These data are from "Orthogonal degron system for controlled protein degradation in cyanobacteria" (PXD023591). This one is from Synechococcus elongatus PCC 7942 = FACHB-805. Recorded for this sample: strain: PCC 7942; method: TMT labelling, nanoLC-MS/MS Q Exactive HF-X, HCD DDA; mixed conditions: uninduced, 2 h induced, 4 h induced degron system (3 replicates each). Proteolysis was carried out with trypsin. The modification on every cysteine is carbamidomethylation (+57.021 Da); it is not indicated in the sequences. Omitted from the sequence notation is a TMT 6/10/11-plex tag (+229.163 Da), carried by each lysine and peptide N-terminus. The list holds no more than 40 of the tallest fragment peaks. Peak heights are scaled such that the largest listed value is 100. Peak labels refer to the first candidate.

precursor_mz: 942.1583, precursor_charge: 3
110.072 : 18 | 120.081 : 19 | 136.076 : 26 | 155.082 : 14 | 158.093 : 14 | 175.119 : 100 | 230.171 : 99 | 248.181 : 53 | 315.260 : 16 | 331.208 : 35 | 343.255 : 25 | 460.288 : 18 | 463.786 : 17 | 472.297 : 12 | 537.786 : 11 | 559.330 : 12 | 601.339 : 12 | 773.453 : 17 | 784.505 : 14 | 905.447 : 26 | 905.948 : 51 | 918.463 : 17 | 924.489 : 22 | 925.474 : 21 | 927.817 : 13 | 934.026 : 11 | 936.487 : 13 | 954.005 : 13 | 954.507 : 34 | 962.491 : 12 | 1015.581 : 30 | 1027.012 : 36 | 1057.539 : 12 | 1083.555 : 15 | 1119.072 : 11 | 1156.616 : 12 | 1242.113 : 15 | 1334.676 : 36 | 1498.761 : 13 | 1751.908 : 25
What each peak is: 175.119 = y1 +R, 460.288 = y4 +TIA, 773.453 = y7 +LAE, 1015.581 = y9 +IE, 954.005 = y17²⁺, 343.255 = b1 +I, 472.297 = b2 +E, 601.339 = b3 +E, 918.463 = b6 +TTD, 537.786 = b7²⁺ +R, 905.447 = b14²⁺, 158.093 = y1-NH3, 1057.539 = b7-NH3, 315.260 = a1, 936.487 = prec-NH3³⁺, 155.082 = internal PG, 120.081 = immonium F, 136.076 = immonium Y, 230.171 = intact tag, 905.948 = b14²⁺ isotope
Possible peptides:
#1 IEETTDRPGVYGFDIELAETIAR, probability 0.90
Chemical formula: C122[13C]4H199N30[15N]O42
Calculated mass: 2823.4493 Da
Error: +1.3 ppm
Share of listed intensity explained: 56%
Cleavages seen: 9 of 22
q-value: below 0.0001
Protein match: Extracellular solute-binding protein, family 3 (Synpcc7942_0076, Q31S61)
Species: Synechococcus elongatus
Measured neutral mass: 2823.453 Da